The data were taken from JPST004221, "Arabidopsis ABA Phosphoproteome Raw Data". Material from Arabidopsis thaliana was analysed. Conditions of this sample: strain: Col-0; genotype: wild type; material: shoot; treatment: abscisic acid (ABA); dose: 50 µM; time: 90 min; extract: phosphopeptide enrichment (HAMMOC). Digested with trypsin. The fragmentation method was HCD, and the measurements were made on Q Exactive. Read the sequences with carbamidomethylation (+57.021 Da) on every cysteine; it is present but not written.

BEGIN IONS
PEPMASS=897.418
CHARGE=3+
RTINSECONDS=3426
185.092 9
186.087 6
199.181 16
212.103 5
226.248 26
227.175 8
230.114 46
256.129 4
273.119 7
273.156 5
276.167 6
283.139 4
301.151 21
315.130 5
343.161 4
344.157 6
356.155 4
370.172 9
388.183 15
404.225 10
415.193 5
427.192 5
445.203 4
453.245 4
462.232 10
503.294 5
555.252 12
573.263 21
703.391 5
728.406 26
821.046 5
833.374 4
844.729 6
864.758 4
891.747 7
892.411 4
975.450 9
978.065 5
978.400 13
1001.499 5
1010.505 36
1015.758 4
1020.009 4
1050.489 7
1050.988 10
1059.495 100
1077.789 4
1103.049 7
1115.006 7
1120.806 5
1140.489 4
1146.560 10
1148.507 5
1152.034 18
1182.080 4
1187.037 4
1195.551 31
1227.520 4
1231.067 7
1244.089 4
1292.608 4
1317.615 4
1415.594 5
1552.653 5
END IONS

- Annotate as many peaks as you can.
  y2 +TR at 276.167, y3 +Q at 404.225, y4 +V at 503.294, y6 +PQ at 728.406, y10 at 1140.489, y11 +S at 1227.520, y13 +ST at 1415.594, y14 +H at 1552.653, y15²⁺ +L at 833.374, y18²⁺ +GQV at 975.450, y20²⁺ +PA at 1059.495, y22²⁺ +GQ at 1152.034, y23²⁺ +S at 1195.551, y24²⁺ +A at 1231.067, y24³⁺ at 821.046, y25³⁺ +A at 844.729, b3 +SAA at 230.114, b4 +A at 301.151, b5 +S at 388.183, b6 +G at 445.203, b7 +Q at 573.263, y13-H3PO4 at 1317.615, y20-H3PO4²⁺ at 1010.505, y20-H2O²⁺ at 1050.489, y20-NH3²⁺ at 1050.988, y21-NH3²⁺ at 1115.006, y22-H3PO4²⁺ at 1103.049, y23-H3PO4²⁺ at 1146.560, y23-NH3²⁺ at 1187.037, y24-H3PO4²⁺ at 1182.080, b3-H2O at 212.103, b4-H2O at 283.139, b5-H2O at 370.172, b6-H2O at 427.192, b7-H2O at 555.252, a4 at 273.156, precursor-H3PO4³⁺ at 864.758, precursor-NH3³⁺ at 891.747, internal GQ at 186.087, internal SGQ at 273.119, internal ASGQ at 344.157, internal PQVQ at 453.245

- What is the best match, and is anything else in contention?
  SAAASGQPAGQVLHSTSGGMS(+79.97)PQVQTR 0.98